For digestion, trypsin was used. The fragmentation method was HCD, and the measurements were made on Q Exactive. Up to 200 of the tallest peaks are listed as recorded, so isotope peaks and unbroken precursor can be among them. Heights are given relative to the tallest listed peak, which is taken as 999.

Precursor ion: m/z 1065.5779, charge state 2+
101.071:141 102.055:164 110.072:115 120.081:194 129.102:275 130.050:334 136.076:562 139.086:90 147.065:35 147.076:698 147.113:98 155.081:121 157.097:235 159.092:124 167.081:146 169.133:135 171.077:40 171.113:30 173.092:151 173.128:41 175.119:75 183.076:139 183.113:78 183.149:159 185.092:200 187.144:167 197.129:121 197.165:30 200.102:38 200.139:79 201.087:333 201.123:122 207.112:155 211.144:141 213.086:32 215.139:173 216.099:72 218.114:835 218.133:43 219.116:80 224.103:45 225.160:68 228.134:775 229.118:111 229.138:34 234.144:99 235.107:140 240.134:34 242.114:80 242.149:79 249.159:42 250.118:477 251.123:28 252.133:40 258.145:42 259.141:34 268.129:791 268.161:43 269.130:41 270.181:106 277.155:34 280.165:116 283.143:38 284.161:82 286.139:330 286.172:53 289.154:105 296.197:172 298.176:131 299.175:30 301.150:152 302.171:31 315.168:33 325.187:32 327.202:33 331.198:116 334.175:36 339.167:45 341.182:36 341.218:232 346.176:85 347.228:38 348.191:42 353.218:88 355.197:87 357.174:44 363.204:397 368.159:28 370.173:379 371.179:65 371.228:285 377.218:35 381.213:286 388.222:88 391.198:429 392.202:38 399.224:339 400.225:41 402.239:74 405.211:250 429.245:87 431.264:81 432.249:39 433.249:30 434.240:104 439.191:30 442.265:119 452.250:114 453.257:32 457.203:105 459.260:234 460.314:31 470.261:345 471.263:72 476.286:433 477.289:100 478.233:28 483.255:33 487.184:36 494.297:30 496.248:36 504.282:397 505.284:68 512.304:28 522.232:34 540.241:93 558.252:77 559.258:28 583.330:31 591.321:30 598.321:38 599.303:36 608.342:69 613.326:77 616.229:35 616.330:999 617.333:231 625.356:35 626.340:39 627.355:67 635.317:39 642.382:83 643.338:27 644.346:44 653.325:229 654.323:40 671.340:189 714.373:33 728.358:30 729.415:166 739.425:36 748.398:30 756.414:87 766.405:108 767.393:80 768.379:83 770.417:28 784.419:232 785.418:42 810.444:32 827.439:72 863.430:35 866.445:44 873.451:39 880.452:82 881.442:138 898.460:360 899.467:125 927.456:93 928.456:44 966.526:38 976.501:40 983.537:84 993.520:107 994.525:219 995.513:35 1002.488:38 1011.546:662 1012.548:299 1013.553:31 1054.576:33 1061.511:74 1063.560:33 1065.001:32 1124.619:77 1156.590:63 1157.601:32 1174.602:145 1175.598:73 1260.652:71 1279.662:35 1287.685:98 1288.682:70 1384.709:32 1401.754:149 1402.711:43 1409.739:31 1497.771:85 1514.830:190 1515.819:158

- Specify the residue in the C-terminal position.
  Q, glutamine.

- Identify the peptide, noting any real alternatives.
  GVAYLPSGQSTLLNLPSTIAQ
Match confidence: firm, 99%

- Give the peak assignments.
  immonium Q = 101.07 | a2 = 129.10 | y1-NH3 = 130.05 | immonium Y = 136.08 | b2-H2O = 139.09 | y1 = 147.08 | b2 = 157.10 | y2-H2O = 200.10 | a3 = 200.14 | y2-NH3 = 201.09 | y2 = 218.11 | y2 isotope = 219.12 | int(PSG-H2O) = 224.10 | b3 = 228.13 | b3 isotope = 229.14 | int(PSG) = 242.11 | int(PST-H2O) = 268.13 | int(PST-H2O) isotope = 269.13 | int(LPS-H2O) = 280.17 | int(STL-H2O) = 284.16 | int(PST) = 286.14 | int(LPS) = 298.18 | int(STL) = 302.17 | int(NLP) = 325.19 | y3 = 331.20 | int(VAY) = 334.18 | int(LLN) = 341.22 | int(AYL) = 348.19 | int(LPSG) = 355.20 | a4 = 363.20 | int(PSGQ) = 370.17 | int(PSGQ) isotope = 371.18 | b4 = 391.20 | b4 isotope = 392.20 | int(LPST) = 399.22 | int(LPST) isotope = 400.23 | y4 = 432.25 | int(TLLN) = 442.27 | int(PSGQS) = 457.20 | int(PSTIA) = 470.26 | int(PSTIA) isotope = 471.26 | a5 = 476.29 | a5 isotope = 477.29 | b5 = 504.28 | b5 isotope = 505.28 | int(PSGQST) = 558.25 | int(PSGQST) isotope = 559.26 | y6-H2O = 598.32 | y6-NH3 = 599.30 | y6 = 616.33 | y6 isotope = 617.33 | y7 = 729.42 | b9 = 873.45 | b12-H2O = 1156.59 | b12-H2O isotope = 1157.60 | b12 = 1174.60 | b12 isotope = 1175.60 | b13 = 1287.69 | b13 isotope = 1288.68 | b14-NH3 = 1384.71 | b15 = 1514.83

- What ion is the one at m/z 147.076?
  m/z 147.076 is labelled y1, which refers to the last residue (Q), charge 1+.

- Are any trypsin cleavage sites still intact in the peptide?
  None were missed.

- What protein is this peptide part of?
  Prohibitin 1 (Phb1, P24156), residues 256 to 276.

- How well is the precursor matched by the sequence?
  We calculate m/z 1065.5757, so the error is +2.1 ppm.